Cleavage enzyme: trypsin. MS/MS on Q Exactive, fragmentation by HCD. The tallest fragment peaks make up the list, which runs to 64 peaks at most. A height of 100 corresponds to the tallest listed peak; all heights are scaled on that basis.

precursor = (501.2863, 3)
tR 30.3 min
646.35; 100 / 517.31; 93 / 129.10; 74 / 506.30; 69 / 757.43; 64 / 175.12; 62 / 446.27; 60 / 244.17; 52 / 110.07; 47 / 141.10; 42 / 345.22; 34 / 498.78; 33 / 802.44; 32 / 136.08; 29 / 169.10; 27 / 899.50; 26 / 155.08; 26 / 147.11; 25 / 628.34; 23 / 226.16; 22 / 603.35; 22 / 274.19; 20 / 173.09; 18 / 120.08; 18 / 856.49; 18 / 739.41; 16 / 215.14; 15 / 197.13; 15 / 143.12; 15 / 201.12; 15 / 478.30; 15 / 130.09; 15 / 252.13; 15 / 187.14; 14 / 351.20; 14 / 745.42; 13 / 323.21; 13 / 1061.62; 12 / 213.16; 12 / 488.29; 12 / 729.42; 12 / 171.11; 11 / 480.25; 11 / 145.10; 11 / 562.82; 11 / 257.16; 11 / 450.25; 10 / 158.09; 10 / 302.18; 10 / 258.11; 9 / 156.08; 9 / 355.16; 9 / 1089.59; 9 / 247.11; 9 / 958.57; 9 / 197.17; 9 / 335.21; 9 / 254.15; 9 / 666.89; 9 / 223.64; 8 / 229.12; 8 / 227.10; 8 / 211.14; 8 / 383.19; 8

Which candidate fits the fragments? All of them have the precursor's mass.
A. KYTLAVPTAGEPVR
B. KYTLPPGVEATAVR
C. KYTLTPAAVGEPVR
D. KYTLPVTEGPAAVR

B
b and y ion matches: 5 for A, 17 for B, 4 for C and 10 for D.

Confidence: 0.99
Peak labels: 175.12 is y(1) +R | 274.19 is y(2) +V | 345.22 is y(3) +A | 446.27 is y(4) +T | 223.64 is y(4)^2 | 517.31 is y(5) +A | 646.35 is y(6) +E | 745.42 is y(7) +V | 802.44 is y(8) +G | 899.50 is y(9) +P | 450.25 is y(9)^2 | 498.78 is y(10)^2 +P | 506.30 is b(4) | 603.35 is b(5) +P | 302.18 is b(5)^2 | 757.43 is b(7) +PG | 856.49 is b(8) +V | 158.09 is y(1)-17 | 257.16 is y(2)-17 | 628.34 is y(6)-18 | 488.29 is b(4)-18 | 739.41 is b(7)-18 | 478.30 is a(4) | 143.12 is AV-28 internal | 145.10 is AT-28 internal | 155.08 is PG internal | 171.11 is AV internal | 173.09 is AT internal | 187.14 is TL-28 internal | 197.13 is TL-18 internal | 201.12 is VE-28 internal | 211.14 is LP internal | 215.14 is TL internal | 229.12 is VE internal | 252.13 is PPG internal | 254.15 is PGV internal | 351.20 is PPGV internal | 383.19 is PGVE internal | 480.25 is PPGVE internal | 136.08 is immonium Y